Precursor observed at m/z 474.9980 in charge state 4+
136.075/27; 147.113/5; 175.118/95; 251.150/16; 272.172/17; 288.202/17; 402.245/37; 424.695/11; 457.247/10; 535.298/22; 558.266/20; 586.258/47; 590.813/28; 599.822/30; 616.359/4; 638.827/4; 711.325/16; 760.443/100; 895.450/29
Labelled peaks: imm Y (136.075) | y1 (175.118) | b2 (251.150) | y9^2 (535.298) | a5 (558.266) | b5 (586.258) | y10-H2O^2 (590.813) | y10^2 (599.822) | y6 (760.443)
Proposed peptide: LHDGYIEATHPNVFKR (confidence 90%)
Modifications: none; Formula: C86H129N25O24; Calculated mass: 1895.9642 Da; Mass error: -0.7 ppm; Explained intensity: 72%; From protein: Bifunctional uridylyltransferase/uridylyl-removing enzyme (glnD, Q88MI2); Residues: 349-364; Taxon: Pseudomonas putida; Order not shown by the fragments: L1-H2, D3-Y5, A8-H10, P11-K15

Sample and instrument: The sample was taken from Pseudomonas putida KT2440. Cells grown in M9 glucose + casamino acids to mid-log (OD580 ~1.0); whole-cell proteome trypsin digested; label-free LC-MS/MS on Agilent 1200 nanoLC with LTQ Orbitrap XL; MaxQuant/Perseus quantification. Conditions of this sample: strain: PaW85 (KT2440 isogenic); material: whole cells; genotype: wild type; medium: M9 glucose + casamino acids; time: mid-log phase. Digestion: trypsin. These spectra were measured on LTQ Orbitrap XL.